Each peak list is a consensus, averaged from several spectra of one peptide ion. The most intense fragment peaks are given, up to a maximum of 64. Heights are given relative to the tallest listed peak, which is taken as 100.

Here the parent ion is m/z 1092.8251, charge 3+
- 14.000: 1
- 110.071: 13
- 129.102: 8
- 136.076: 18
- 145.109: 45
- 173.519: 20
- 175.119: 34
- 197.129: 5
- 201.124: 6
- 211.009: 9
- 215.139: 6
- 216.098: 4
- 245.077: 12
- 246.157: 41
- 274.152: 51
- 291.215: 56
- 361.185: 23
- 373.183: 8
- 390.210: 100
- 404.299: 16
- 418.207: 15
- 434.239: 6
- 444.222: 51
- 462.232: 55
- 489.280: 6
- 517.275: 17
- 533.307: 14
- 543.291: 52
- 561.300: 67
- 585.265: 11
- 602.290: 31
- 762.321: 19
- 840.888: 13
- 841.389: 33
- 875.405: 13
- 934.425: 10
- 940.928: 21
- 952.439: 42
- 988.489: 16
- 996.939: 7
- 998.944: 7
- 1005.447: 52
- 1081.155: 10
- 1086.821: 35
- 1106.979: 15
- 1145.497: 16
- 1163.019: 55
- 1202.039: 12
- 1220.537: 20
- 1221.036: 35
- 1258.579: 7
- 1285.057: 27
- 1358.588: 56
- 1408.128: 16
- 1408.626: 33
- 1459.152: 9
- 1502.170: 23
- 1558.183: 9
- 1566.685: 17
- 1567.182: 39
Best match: [+144.1021]-ESTVFEDLSDEAERDEYELLC[+57.0215]PDNTR (99%)
Molecular formula: C134[13C]3H210N35[15N]O55S | Explained intensity: 77% | Cleavages seen: 18 of 25 | Residues whose order the peaks leave open: L8-D10, A12-E13, R14-D15, Y17-E18, P22-D23, N24-T25
Labelled peaks: {"390.210": "y3", "561.300": "b4", "1358.588": "y22^2+", "1163.019": "y19^2+", "462.232": "b3", "1005.447": "y16^2+", "543.291": "b4-H2O", "274.152": "b1", "444.222": "b3-H2O", "145.109": "cleaved tag", "952.439": "b7", "246.157": "a1", "1086.821": "precursor-H2O^3+", "1221.036": "y20^2+ isotope", "175.119": "y1", "1408.626": "y23^2+ isotope", "602.290": "y5", "1285.057": "y21^2+", "361.185": "b2", "1502.170": "y25^2+", "940.928": "y15^2+", "1220.537": "y20^2+", "762.321": "y6", "136.076": "imm(Y)", "988.489": "y8", "1408.128": "y23^2+", "533.307": "a4", "875.405": "y7", "840.888": "y13^2+", "245.077": "internal ED", "585.265": "y5-NH3", "934.425": "b15^2+", "373.183": "y3-NH3", "996.939": "y16-NH3^2+", "998.944": "b16^2+", "434.239": "a3", "201.124": "internal TV", "216.098": "internal NT"}

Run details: The biological material was derived from Plasmodium falciparum. Fragmentation used: HCD.